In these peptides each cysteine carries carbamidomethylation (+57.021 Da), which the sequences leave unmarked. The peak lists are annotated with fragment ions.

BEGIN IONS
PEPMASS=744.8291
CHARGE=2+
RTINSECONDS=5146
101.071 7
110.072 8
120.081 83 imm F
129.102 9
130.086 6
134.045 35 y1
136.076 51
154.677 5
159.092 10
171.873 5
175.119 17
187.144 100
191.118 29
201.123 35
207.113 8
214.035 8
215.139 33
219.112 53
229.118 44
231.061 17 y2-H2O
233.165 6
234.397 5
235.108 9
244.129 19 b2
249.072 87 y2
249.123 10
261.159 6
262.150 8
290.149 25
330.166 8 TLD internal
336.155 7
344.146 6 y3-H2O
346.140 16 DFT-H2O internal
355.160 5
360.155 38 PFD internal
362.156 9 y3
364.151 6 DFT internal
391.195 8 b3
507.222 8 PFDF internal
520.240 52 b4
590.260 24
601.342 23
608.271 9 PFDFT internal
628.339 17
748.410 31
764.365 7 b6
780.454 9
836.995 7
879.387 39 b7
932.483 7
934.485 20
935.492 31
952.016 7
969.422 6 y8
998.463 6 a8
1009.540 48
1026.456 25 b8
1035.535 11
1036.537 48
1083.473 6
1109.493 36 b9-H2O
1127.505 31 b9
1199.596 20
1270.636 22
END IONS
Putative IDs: {"KDFEPFDFTLDD": 0.99}
PTMs: none | Theoretical neutral mass: 1487.6456 Da | Error: -1.3 ppm | Intensity explained: 39% | Backbone bonds with an ion: 9 of 11 | From protein: CWF19-like protein 1 (Cwf19l1, Q8CI33) | Taxon: Mus musculus | Observed mass: 1487.644 Da | Order taken from the database: K1-D2, P5-F6

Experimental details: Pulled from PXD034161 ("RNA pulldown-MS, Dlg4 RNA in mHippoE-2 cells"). The specimen is from Mus musculus. Conditions of this sample: strain: mHippoE-2; material: hippocampal cell line lysate; extract: RNA pulldown, streptavidin-agarose, biotin elution. The protease used was trypsin. Tandem mass spectra were obtained on Q Exactive HF.